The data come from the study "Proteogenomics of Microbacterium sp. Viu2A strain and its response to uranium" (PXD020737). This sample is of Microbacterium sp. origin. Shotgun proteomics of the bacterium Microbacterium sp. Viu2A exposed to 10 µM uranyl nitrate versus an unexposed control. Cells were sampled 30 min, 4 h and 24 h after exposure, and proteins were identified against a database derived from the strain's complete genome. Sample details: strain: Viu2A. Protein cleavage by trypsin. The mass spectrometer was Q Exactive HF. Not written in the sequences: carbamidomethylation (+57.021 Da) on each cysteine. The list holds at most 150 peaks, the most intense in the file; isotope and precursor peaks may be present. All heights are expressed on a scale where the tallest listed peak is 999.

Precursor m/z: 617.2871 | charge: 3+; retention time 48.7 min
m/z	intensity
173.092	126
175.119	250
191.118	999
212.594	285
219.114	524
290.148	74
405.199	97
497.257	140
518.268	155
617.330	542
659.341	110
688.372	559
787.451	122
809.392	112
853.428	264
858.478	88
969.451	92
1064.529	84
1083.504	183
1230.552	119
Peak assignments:
y1 175.12
y5 659.34
y7 853.43
y10 1230.55
b2 219.11
b3 290.15
a2 191.12
int. AT 173.09
Proposed peptides:
1. AFATASAFDDGHQEQVR: probable
Molecular formula: C79H116N24O28
Monoisotopic mass: 1848.8391 Da
Error: +0.2 ppm
Bond coverage: 6 of 16
Neutral mass: 1848.839 Da
Order taken from the database: A1-F2, T4-A7, F8-D10, G11-H12, Q13-V16
Another precursor seems to contribute: ADITRHDIAAVGITNQR [z=3] - y4 518.27, y6 688.37, b7 809.39, y8 858.48